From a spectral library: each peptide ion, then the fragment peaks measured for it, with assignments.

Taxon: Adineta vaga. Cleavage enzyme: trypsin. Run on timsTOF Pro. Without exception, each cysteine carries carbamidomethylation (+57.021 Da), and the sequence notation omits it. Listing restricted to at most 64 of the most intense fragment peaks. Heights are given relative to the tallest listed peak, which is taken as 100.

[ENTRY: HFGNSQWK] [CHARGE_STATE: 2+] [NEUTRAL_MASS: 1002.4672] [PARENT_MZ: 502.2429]
- 214.097/5.5
- 257.142/19.2 [a2]
- 285.136/24.2 [b2]
- 288.170/8.1
- 315.184/6.5 [y2-H2O]
- 316.168/7.8 [y2-NH3]
- 319.141/5.7 [internal-FGN]
- 324.148/10.2 [b3-H2O]
- 333.193/36.5 [y2]
- 342.157/10.0 [b3]
- 359.176/5.2
- 382.179/5.2
- 387.162/6.9 [internal-GNSQ]
- 406.180/13.2
- 411.181/5.5
- 423.200/9.5
- 443.244/5.3 [y3-H2O]
- 444.226/9.3 [y3-NH3]
- 456.202/21.1 [b4]
- 473.323/12.0
- 493.241/4.7 [prec-H2O 2+]
- 493.730/13.0 [prec-NH3 2+]
- 498.210/4.8
- 499.197/5.1
- 504.306/4.9
- 515.238/5.6 [a5]
- 516.223/7.0 [internal-NSQW]
- 517.204/9.4
- 525.220/14.5 [b5-H2O]
- 528.221/9.0
- 534.232/15.2
- 542.234/4.9
- 542.249/14.9
- 543.236/32.3 [b5]
- 544.232/13.5
- 545.251/7.2
- 548.281/10.0 [y4]
- 560.258/35.9
- 573.246/9.5
- 602.363/16.0
- 625.285/6.2
- 626.275/7.3
- 637.257/5.9
- 643.291/26.4
- 653.280/45.3 [b6-H2O]
- 654.260/8.0 [b6-NH3]
- 655.274/8.6
- 665.374/15.3
- 671.290/72.1 [b6]
- 675.292/6.4
- 684.315/6.5
- 685.272/6.3
- 692.311/4.8
- 701.336/6.0 [y6-H2O]
- 702.318/19.8 [y6-NH3]
- 703.333/6.4
- 719.348/100.0 [y6]
- 765.424/26.4
- 812.352/6.1
- 829.371/15.6 [a7]
- 848.407/10.0 [y7-H2O]
- 849.387/9.1 [y7-NH3]
- 857.367/12.9 [b7]
- 866.415/96.5 [y7]
//
Conf.: 0.99